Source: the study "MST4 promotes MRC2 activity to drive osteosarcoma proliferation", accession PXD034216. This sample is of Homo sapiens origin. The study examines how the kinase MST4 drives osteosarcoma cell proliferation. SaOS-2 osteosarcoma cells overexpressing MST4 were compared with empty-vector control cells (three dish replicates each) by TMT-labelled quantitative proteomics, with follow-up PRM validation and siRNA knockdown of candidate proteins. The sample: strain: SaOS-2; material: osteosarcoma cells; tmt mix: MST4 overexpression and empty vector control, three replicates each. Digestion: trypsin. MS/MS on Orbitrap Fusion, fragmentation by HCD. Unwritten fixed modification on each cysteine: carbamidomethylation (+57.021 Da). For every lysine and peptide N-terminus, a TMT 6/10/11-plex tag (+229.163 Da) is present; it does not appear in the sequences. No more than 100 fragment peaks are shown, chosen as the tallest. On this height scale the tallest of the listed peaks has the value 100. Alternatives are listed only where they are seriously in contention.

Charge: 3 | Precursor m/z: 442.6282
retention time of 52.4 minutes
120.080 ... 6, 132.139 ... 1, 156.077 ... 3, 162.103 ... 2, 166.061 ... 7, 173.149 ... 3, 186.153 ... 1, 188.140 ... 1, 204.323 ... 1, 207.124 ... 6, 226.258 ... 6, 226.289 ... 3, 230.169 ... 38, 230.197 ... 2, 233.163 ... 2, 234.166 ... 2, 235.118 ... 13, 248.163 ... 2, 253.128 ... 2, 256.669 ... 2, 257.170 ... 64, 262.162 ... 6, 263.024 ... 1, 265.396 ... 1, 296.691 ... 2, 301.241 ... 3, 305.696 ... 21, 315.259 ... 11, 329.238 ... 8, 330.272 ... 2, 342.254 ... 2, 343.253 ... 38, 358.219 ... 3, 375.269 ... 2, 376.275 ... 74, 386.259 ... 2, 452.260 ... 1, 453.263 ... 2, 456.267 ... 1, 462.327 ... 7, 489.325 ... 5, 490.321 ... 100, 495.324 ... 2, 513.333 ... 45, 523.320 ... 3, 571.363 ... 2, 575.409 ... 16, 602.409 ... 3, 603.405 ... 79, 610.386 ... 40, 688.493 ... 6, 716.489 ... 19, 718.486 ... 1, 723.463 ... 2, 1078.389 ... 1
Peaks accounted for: 376.275 -> y1 +K; 513.333 -> y2 +H; 257.170 -> y2^2+; 610.386 -> y3 +P; 305.696 -> y3^2+; 723.463 -> y4 +L; 343.253 -> b1 +L; 490.321 -> b2 +F; 603.405 -> b3 +L; 716.489 -> b4 +L; 495.324 -> y2-18; 315.259 -> a1; 462.327 -> a2; 575.409 -> a3; 688.493 -> a4; 207.124 -> internal-PH-28; 235.118 -> internal-PH; 120.080 -> imm F; 230.169 -> tag ion
Hits:
1) LFLLPHK | 0.99
Mods: only the fixed ones
Mass error: -0.7 ppm
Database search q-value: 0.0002